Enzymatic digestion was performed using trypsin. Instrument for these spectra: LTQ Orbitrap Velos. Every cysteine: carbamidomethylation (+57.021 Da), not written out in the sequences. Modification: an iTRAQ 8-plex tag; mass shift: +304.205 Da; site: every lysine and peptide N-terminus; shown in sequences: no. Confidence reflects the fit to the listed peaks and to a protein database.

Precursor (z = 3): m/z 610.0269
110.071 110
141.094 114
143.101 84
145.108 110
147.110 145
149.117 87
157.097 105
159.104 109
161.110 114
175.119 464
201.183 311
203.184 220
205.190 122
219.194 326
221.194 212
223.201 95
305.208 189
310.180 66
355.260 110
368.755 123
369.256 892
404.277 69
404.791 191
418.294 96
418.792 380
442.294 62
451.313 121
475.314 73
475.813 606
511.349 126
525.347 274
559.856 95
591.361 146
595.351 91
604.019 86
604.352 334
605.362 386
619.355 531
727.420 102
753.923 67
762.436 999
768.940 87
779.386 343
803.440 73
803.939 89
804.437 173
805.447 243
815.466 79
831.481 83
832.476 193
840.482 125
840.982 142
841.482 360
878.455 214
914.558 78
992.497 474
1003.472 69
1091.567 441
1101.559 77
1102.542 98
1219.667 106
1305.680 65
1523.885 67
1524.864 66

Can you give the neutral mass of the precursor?
Neutral mass: 1827.059 Da; formula: (m/z − 1.00728) × 3.

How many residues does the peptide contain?
Length: 10 residues.

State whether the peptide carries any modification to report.
No reportable modification.

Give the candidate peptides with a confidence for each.
  KVNVCPFTVR (confident)

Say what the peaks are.
175.119 y1+, 619.355 y5+, 310.180 y5++, 779.386 y6+, 878.455 y7+, 992.497 y8+, 1091.567 y9+, 369.256 b1++, 418.792 b2++, 475.813 b3++, 525.347 b4++, 605.362 b5++, 727.420 b7++, 768.940 b8-H2O++, 604.019 prec-H2O+++, 604.352 prec-NH3+++